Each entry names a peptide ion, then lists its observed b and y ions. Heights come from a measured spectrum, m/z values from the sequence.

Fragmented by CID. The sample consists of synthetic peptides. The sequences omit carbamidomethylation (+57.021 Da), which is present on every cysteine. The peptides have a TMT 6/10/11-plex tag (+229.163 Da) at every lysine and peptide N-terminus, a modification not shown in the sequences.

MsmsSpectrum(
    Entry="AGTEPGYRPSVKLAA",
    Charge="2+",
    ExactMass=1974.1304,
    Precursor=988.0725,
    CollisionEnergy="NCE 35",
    moz=[694.417,851.488,943.549,1387.826,908.030,588.319,914.587,837.972,1061.558,459.276,631.434,1674.938,685.372,1233.752,905.457,1070.688,1344.711,301.207,358.229,1516.869,730.502,742.393,457.797,672.859,758.938,809.462,817.534,1158.610,1290.773,1617.916,617.379,1245.642],
    int=[100,60,56,56,55,39,32,15,12,9,8,8,7,7,6,5,5,4,4,4,3,3,2,2,2,2,2,2,2,2,1,1],
    ann=["y11^2+","b12^2+","b14^2+","y11","b13^2+","b4","y7","y14^2+","b8","b3","y4","y14","b5","y9","b7","y8","b11","b1","b2","y12","y5","b6","y7^2+","b11^2+","y12^2+","y13^2+","y6","b9","y10","y13","y9^2+","b10"]
)

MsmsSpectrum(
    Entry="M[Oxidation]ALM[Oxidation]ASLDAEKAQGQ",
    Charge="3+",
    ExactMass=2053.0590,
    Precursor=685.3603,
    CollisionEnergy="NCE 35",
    moz=[925.991,826.444,861.962,954.502,673.859,403.194,760.451,332.156,638.341,779.399,889.494,204.098,538.283,594.825,866.431,480.769,561.327,708.362,979.515,1075.558,1094.542,960.531],
    int=[100,74,42,31,9,8,6,5,4,4,4,3,3,3,3,2,2,2,2,2,2,1],
    ann=["b13^2+","b11^2+","b12^2+","b14^2+","y11^2+","y4","y5","y3","y10^2+","b5","y6","y2","y8^2+","y9^2+","b6","y7^2+","b3","b4","b7","y8","b8","y7"]
)

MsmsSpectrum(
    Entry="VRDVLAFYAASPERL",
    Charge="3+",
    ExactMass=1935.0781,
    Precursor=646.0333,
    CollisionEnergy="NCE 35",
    moz=[672.367,743.405,597.348,515.816,601.330,668.867,668.385,514.298,906.468,300.687,632.866,1030.625,883.556,442.282,711.901,406.763,824.948,1053.536,288.203,812.519,1336.726,619.332,1193.688,350.221,600.367,1124.573,243.174,257.653,417.246,699.435,726.380,760.427,1264.725,329.239,453.738,485.340,804.431,1237.658,1335.762,1422.794,336.687,527.272,902.999],
    int=[100,95,91,84,63,57,52,50,47,44,43,39,34,32,32,15,13,12,11,11,9,8,8,7,7,5,4,3,3,3,3,3,3,2,2,2,2,2,2,2,1,1,1],
    ann=["y6","y7","b8^2+","b7^2+","y5","y12^2+","b10^2+","y4","y8","b3^2+","b9^2+","b7","b6","b6^2+","b11^2+","b5^2+","b13^2+","y9","y2","b5","y12","y11^2+","b8","b4^2+","b3","y10","b2^2+","y4^2+","y3","b4","y13^2+","b12^2+","b9","b1","y8^2+","b2","y14^2+","y11","b10","b11","y6^2+","y9^2+","b14^2+"]
)

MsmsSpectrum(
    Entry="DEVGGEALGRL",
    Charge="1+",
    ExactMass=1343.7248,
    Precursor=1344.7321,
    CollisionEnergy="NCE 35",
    moz=[1000.542,887.431,871.500,1213.637,529.346,816.394,1057.536,573.308,474.240,687.351,772.431,630.330,715.410],
    int=[100,20,19,15,9,8,4,3,2,2,2,1,1],
    ann=["y10","b7","y9","b10","y5","b6","b9","b3","b2","b5","y8","b4","y7"]
)

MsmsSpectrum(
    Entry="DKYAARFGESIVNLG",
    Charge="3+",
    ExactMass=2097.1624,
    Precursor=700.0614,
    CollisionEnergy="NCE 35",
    moz=[955.530,898.509,848.975,748.917,792.433,345.197,877.494],
    int=[100,68,44,16,16,8,8],
    ann=["b13^2+","b12^2+","b11^2+","b9^2+","b10^2+","b1","y14^2+"]
)

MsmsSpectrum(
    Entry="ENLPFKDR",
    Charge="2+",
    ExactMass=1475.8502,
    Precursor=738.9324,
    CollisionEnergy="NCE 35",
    moz=[651.877,1302.746,891.525,586.340,559.830,473.256,594.363,1004.609,1118.652,683.393,359.213,502.808,647.404,446.266,290.146,794.472,830.461],
    int=[100,70,38,28,26,22,16,16,16,12,9,8,7,4,3,3,3],
    ann=["b7^2+","b7","y5","b3","y7^2+","b2","b6^2+","y6","y7","b4","b1","y6^2+","y3","y5^2+","y2","y4","b5"]
)

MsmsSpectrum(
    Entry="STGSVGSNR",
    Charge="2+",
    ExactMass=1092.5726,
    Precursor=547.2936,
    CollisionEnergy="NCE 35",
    moz=[532.284,661.372,919.468,562.303,718.393,777.385,175.119,676.337,805.425,317.202,418.250,433.215,475.271,289.162],
    int=[100,100,83,67,67,67,50,50,50,33,33,33,33,17],
    ann=["y5","b5","b8","b4","b6","y8","y1","y7","b7","b1","b2","y4","b3","y2"]
)